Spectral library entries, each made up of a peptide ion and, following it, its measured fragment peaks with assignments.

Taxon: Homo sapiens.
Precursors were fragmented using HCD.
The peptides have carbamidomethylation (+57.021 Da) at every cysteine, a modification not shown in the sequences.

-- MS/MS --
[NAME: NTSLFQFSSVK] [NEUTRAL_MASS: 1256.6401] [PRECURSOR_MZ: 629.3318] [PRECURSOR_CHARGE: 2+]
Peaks
111.056=25
120.082=140 immonium F
126.056=38
129.067=92
129.103=44 y1-H2O
130.087=54 y1-NH3
143.083=199
147.114=117 y1
153.067=16
170.094=30
171.078=244 internal-TS-H2O
171.092=13
173.130=96 internal-SL-CO
181.062=43
188.105=450 a2
189.089=14 internal-TS
198.089=84 b2-H2O
199.073=101 b2-NH3
201.125=73 internal-SL
216.100=660 b2
225.052=15
232.005=14
233.167=28 internal-LF-CO
240.137=14
241.096=48
246.183=46 y2
255.020=46
256.005=14
257.127=37
258.110=16
259.109=17
261.162=13 internal-LF
267.111=165
268.093=91
273.032=57
274.016=26
276.137=159 internal-FQ
284.011=87
284.162=51 y5 2+
285.122=344 b3-H2O
285.154=13
286.103=28 b3-NH3
297.031=15
303.132=55 b3
304.131=38
315.043=77
330.182=15
333.216=136 y3
345.158=16 internal-QFS-H2O
348.194=16 y6 2+
353.186=13
363.168=38 internal-QFS
380.196=33
381.180=33
389.221=32 internal-LFQ
398.206=118 b4-H2O
399.197=12
403.196=23
413.217=12 y7-NH3 2+
420.248=222 y4
423.207=36 internal-FQF
431.235=13
432.190=14
455.970=30
471.991=58
476.257=15 internal-SLFQ
479.970=15
496.996=107
497.986=12
501.241=12
507.976=30
509.998=14
512.779=30 y9-H2O 2+
520.999=12
527.265=12
545.275=32 b5-H2O
563.292=15 b5
567.318=327 y5
597.817=73
605.311=15
620.328=49 p-H2O 2+
623.323=36
631.319=35
677.368=76 y6-H2O
678.349=139 y6-NH3
695.378=354 y6
710.358=15
744.407=47
791.416=13
807.415=29
824.437=29 y7-H2O
825.425=39 y7-NH3
842.447=1000 y7
857.492=13
860.439=13
928.534=16
955.532=393 y8
1024.554=44 y9-H2O
1042.565=779 y9
1153.594=96
Reliability: 0.99

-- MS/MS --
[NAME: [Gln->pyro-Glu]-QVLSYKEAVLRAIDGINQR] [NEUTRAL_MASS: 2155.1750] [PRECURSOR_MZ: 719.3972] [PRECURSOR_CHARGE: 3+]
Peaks
159.090=61
173.090=325
173.127=146
175.118=181 y1
183.112=180 a2
183.148=54
186.123=44
194.116=362
199.070=42
199.106=54
201.085=49
201.122=175
202.081=177
204.100=60
216.096=44
222.110=293
223.107=59
226.153=54
227.102=195
229.117=69
233.163=43
239.112=58
243.131=42
244.164=203
254.136=473
258.144=70
282.131=983
284.123=48
292.162=51
296.146=280
301.150=44
313.118=52
323.205=178
324.189=80 b3
340.182=74
348.155=48
370.160=160
382.181=157
393.211=211 b4-H2O
411.220=177 b4
439.217=157
510.171=42
521.791=44 y9 2+
528.186=258
528.298=147
552.300=68
566.361=392
578.328=80 y10 2+
587.321=779 y5
604.823=49
611.667=176 y16 3+
625.243=53
649.363=216 y17 3+
663.386=450 y12 2+
682.992=52
702.351=200 y6
703.342=48
713.403=79 p-H2O 3+
713.725=71 p-NH3 3+
727.902=982 y13 2+
739.439=64
771.441=50
778.401=65
779.407=66
782.944=53 y14-H2O 2+
785.934=122
791.948=1000 y14 2+
809.439=60
815.429=49 y7
820.418=57
831.428=56 b7
843.414=64
843.936=58
864.477=51 y15-H2O 2+
868.485=54
869.470=64
873.481=459 y15 2+
880.471=53
882.309=122
884.320=54
886.461=124 y8
887.476=51
900.470=67
908.493=69 y16-NH3 2+
916.997=656 y16 2+
917.987=227
954.470=51
957.993=136
958.492=178
973.548=76 y17 2+
981.523=141
992.985=60
996.582=127
1016.510=50
1095.569=246
1208.648=219
1246.668=76
1355.708=73
1370.780=66
1426.755=71
Reliability: 0.99

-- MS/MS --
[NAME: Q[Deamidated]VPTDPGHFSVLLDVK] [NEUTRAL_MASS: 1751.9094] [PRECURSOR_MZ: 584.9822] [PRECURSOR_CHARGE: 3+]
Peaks
102.056=78 a1
104.054=34
110.073=176 immonium H
120.082=254 immonium F
129.104=195 y1-H2O
130.088=91 y1-NH3
136.077=59
147.115=280 y1
171.115=122 internal-PT-CO
175.121=51
183.115=301
199.110=98 internal-PT
199.183=39
200.143=35
201.126=1000 a2
204.137=54
211.111=67 b2-H2O
215.142=78
229.122=197 b2
243.136=38
246.185=516 y2
249.129=30
289.145=84
292.146=38 internal-PGH
293.164=42
296.128=109 internal-PTD-H2O
303.142=137
314.139=321 internal-PTD
335.175=30
361.213=72 y3
369.181=47
376.676=54
382.139=43
420.193=34
439.206=38
460.723=65
468.215=55 internal-PTDPG
469.731=91
474.299=63 y4
481.825=60
507.250=78
508.946=499 y14 3+
509.281=596 y14 3+ iso1
526.275=44
526.773=75
529.317=93 y9 2+
529.808=46
557.622=50
575.792=34
576.291=38
582.810=38
587.383=102 y5
596.269=40
597.849=40
605.275=80 internal-PTDPGH
606.350=640 y11 2+
623.276=68
624.270=111
633.827=68
640.326=219 b12 2+
662.334=80
663.863=191 y12 2+
679.362=37
686.451=64 y6
705.879=33 y13-NH3 2+
714.387=187 y13 2+
714.889=195 y13 2+ iso1
719.378=55
719.887=67
723.334=30
726.383=29
737.347=28
738.399=40
752.347=33
753.904=42 y14-H2O 2+
754.424=36
755.852=41
762.917=518 y14 2+
763.417=571 y14 2+ iso1
770.341=65
773.486=208 y7
777.354=58
811.371=49
820.378=121
836.443=37
876.429=89
917.418=110
918.406=50
920.557=207 y8
938.451=53
966.515=140
980.512=42
1016.486=59
1051.542=51
1081.549=39
1114.641=34 y10
1129.576=42
1211.693=153 y11
1279.644=107 b12
1326.732=33 y12
Reliability: 0.95